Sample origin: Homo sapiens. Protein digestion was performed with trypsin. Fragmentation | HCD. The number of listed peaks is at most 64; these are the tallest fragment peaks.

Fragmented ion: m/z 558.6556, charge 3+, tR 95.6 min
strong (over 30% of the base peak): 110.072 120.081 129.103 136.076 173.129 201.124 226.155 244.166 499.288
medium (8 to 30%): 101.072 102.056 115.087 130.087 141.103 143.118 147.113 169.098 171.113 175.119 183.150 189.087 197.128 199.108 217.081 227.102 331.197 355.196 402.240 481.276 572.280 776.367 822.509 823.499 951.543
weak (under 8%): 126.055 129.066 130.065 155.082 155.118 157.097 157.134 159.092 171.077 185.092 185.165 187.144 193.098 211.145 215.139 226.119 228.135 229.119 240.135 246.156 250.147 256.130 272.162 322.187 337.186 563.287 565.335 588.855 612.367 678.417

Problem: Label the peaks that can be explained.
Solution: 102.056 is imm(E); 129.103 is y1-H2O; 130.087 is y1-NH3; 147.113 is y1; 157.097 is y3-H2O++; 173.129 is a2; 201.124 is b2; 226.155 is y2-H2O; 244.166 is y2; 250.147 is y5++; 256.130 is internal PAS; 272.162 is b3; 331.197 is y3; 337.186 is internal EPK-H2O; 355.196 is internal EPK; 481.276 is y5-H2O; 499.288 is y5; 565.335 is internal PKEPL; 588.855 is y11++; 612.367 is y6; 678.417 is internal PKEPLI; 822.509 is y8

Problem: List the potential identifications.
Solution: SLAPEPKEPLIPASPK [0.99]

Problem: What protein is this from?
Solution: FH1/FH2 domain-containing protein 1 (FHOD1, Q9Y613), residues 510 to 525.

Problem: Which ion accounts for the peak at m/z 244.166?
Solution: That peak, m/z 244.166, is y2: the last 2 residues (PK), charge 1+.